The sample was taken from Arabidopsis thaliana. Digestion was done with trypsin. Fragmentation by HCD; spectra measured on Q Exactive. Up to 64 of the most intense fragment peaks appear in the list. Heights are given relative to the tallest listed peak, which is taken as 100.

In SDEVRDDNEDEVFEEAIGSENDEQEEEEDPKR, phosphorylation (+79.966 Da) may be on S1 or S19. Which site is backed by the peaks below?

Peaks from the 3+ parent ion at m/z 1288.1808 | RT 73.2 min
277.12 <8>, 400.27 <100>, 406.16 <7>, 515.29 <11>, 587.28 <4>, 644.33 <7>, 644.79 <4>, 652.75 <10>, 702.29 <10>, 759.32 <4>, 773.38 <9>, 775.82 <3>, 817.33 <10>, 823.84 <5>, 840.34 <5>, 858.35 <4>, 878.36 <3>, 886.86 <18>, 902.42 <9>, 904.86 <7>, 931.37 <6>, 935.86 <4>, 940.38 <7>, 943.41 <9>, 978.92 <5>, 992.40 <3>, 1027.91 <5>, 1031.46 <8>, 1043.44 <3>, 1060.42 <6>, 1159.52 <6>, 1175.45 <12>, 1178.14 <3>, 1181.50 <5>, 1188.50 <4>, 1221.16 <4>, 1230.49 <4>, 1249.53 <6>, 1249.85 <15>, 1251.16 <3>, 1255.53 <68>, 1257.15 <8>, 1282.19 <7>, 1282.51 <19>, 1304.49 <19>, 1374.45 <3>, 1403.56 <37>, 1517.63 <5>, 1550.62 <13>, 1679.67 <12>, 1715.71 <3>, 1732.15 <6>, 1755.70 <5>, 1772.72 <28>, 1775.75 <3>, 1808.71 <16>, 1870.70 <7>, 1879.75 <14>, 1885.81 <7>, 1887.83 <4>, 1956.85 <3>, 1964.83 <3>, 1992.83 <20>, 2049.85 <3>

It is S19, and not S1, that fits b11 at 1304.49, b12 at 1403.56 and b17 at 1992.83. The modification lies on S19, hence SDEVRDDNEDEVFEEAIGS[+79.9663]ENDEQEEEEDPKR.

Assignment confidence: very high
Explained peaks:
- 400.27: y3
- 515.29: y4
- 644.33: y5
- 773.38: y6
- 902.42: y7
- 1031.46: y8
- 1159.52: y9
- 644.79: y10^2
- 1517.63: y12
- 759.32: y12^2
- 823.84: y13^2
- 1870.70: y15
- 935.86: y15^2
- 992.40: y16^2
- 1027.91: y17^2
- 587.28: b5
- 817.33: b7
- 931.37: b8
- 1060.42: b9
- 1175.45: b10
- 1304.49: b11
- 652.75: b11^2
- 1403.56: b12
- 1550.62: b13
- 775.82: b13^2
- 1679.67: b14
- 840.34: b14^2
- 1808.71: b15
- 904.86: b15^2
- 1879.75: b16
- 940.38: b16^2
- 1992.83: b17
- 2049.85: b18
- 1715.71: y14-98
- 858.35: y14-98^2
- 1772.72: y15-98
- 886.86: y15-98^2
- 1885.81: y16-98
- 943.41: y16-98^2
- 1956.85: y17-98
- 978.92: y17-98^2
- 1043.44: y18-98^2
- 1964.83: a17
- 1255.53: parent-98^3
- 1282.51: parent-17^3
- 277.12: internal FE
- 406.16: internal FEE